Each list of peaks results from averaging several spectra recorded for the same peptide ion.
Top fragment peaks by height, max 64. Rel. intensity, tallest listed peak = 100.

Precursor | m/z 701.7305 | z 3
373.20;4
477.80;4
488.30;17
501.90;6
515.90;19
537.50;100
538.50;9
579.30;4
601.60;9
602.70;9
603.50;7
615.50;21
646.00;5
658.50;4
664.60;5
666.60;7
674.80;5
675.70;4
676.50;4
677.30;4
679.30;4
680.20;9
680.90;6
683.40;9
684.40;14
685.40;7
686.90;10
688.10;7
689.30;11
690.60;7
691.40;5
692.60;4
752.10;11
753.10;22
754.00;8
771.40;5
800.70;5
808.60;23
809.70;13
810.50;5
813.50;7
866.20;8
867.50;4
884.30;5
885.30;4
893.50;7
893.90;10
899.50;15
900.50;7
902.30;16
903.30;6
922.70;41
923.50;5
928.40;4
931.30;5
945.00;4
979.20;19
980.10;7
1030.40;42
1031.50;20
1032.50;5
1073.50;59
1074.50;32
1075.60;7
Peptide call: KVSEVDQLMPYLVLDILK, probability 0.99
Formula: C97H163N21O28S
Explained intensity: 59%
Cleavages seen: 8 of 17
Interpreted peaks: y3 373.20, y4 488.30, b9++ 515.90, y9++ 537.50, y5 601.60, b11++ 646.00, b6 658.50, y6-NH3 683.40, b13++ 752.10, b14++ 808.60, y7 813.50, b15++ 866.20, b8 899.50, b8 isotope 900.50, b16++ 922.70, b17++ or y17-H2O++ 979.20, b9 1030.40, b9 isotope 1031.50, y9 1073.50, y9 isotope 1074.50

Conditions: Sample source (organism): Rattus norvegicus. Which fragmentation method? CID. Fragment masses are of low resolution, good to about 0.5 m/z.